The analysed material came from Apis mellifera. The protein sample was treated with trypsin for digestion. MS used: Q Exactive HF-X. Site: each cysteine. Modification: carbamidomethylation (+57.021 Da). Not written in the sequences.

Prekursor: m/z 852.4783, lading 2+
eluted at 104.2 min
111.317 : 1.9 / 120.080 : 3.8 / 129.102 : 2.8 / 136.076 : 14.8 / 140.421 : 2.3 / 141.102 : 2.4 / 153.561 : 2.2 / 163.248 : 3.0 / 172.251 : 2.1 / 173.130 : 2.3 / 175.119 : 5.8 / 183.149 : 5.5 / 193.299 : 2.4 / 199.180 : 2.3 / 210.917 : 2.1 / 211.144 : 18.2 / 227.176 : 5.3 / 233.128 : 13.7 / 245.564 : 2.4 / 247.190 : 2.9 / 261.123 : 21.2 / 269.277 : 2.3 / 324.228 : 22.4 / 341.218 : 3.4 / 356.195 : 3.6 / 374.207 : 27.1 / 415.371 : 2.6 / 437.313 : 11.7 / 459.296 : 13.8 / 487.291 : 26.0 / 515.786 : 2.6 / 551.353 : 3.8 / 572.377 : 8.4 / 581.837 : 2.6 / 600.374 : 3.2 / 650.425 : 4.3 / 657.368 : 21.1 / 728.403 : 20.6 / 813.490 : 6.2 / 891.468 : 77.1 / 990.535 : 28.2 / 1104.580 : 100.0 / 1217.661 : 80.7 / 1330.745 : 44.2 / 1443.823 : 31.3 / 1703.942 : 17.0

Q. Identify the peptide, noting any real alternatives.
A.
* YPLLINVYAGPNTIR	0.99

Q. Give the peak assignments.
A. [(1104.58, "y10+"), (1217.66, "y11+"), (891.47, "y8+"), (1330.75, "y12+"), (1443.82, "y13+"), (990.54, "y9+"), (374.21, "b3+"), (487.29, "b4+"), (324.23, "internal-PLL"), (261.12, "b2+"), (657.37, "y6+"), (728.40, "y7+"), (211.14, "internal-PL"), (1703.94, "p+"), (136.08, "imm. Y"), (459.30, "a4+"), (233.13, "a2+"), (437.31, "internal-PLLI"), (572.38, "a5+"), (813.49, "b7+"), (175.12, "y1+"), (183.15, "internal-PL-CO"), (227.18, "internal-LL"), (650.43, "internal-PLLINV"), (551.35, "internal-PLLIN"), (356.20, "b3-H2O+"), (341.22, "internal-LIN"), (600.37, "b5+"), (199.18, "internal-LL-CO")]

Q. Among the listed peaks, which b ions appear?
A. b2, b3, b4, b5 and b7.

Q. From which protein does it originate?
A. Venom dipeptidyl peptidase 4 (A0A7M6UUV6), residues 552 to 566 (not unique: other genes encoding it, 1).

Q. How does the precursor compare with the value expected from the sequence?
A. The error is +0.8 ppm relative to the theoretical m/z of 852.4776.